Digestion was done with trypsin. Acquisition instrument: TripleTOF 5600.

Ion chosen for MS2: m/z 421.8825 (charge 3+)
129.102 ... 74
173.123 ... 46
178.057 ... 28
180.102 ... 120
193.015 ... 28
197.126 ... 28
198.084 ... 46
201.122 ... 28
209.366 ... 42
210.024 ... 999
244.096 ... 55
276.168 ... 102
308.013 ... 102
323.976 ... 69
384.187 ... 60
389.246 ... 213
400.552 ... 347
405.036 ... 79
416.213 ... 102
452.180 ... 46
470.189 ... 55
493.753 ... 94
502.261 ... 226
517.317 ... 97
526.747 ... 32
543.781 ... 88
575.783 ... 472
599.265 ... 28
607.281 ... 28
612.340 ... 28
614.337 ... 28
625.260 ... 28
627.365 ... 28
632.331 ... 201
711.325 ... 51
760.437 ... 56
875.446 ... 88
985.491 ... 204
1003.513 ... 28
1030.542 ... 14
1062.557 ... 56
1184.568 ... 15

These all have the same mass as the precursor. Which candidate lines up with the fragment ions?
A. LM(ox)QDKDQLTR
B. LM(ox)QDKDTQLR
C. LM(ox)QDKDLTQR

Option A.

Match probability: 99%
Peak assignments: 197.13 (b2-CH4SO) | 276.17 (y2) | 384.19 (y9(3+)) | 389.25 (y3) | 400.55 (parent-CH4SO(3+)) | 416.21 (parent-NH3(3+)) | 493.75 (y8-NH3(2+)) | 502.26 (y8(2+)) | 517.32 (y4) | 543.78 (y9-CH4SO(2+)) | 575.78 (y9(2+)) | 614.34 (y5-H2O) | 632.33 (y5) | 760.44 (y6) | 875.45 (y7) | 985.49 (y8-H2O) | 1003.51 (y8)